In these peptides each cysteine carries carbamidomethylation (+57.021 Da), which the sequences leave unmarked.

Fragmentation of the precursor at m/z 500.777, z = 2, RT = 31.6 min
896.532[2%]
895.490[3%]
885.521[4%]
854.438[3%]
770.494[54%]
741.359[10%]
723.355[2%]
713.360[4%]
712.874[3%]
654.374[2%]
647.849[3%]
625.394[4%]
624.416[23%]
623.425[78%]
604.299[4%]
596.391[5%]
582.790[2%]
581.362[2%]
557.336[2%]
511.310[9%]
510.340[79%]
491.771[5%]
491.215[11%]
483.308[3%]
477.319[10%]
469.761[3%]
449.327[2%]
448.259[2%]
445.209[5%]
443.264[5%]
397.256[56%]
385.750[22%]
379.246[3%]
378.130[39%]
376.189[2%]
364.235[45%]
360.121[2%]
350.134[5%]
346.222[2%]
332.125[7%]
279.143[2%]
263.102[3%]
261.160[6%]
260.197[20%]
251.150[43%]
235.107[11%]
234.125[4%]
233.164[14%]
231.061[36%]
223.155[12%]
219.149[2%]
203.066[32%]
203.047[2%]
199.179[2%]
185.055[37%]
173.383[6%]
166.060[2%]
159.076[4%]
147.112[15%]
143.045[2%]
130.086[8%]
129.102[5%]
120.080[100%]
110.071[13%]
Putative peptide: DDFLIHIK (very strong)
PTMs: none | Molecular formula: C47H73N11O13 | Monoisotopic mass: 999.5389 Da | Explained intensity: 83% | Backbone bonds with an ion: 7 of 7 | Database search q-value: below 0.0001 | Order not shown by the fragments: none
Assigned peaks: 120.080 F immonium; 510.340 y4; 623.425 y5; 397.256 y3; 770.494 y6; 364.235 int LIH; 251.150 int IH; 378.130 b3; 231.061 b2; 203.066 a2; 385.750 y6++; 260.197 y2; 147.112 y1; 233.164 int FL-CO; 110.071 H immonium; 223.155 int IH-CO; 491.215 b4; 235.107 int DF-CO; 477.319 int LIHI; 741.359 b6; 130.086 y1-NH3; 261.160 int FL; 129.102 y1-H2O; 350.134 a3; 443.264 y7++; 491.771 prec-H2O++; 885.521 y7; 604.299 b5; 713.360 a6; 263.102 int DF; 379.246 y3-H2O; 854.438 b7; 360.121 b3-H2O; 376.189 int DFL

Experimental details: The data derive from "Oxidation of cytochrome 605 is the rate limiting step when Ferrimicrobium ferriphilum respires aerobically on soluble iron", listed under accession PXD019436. The sample analysed here came from Ferrimicrobium acidiphilum DSM 19497. Sample conditions: strain: DSM 19497; material: cells. Cleaved with trypsin. MS2 spectra: HCD, acquired on Orbitrap Fusion.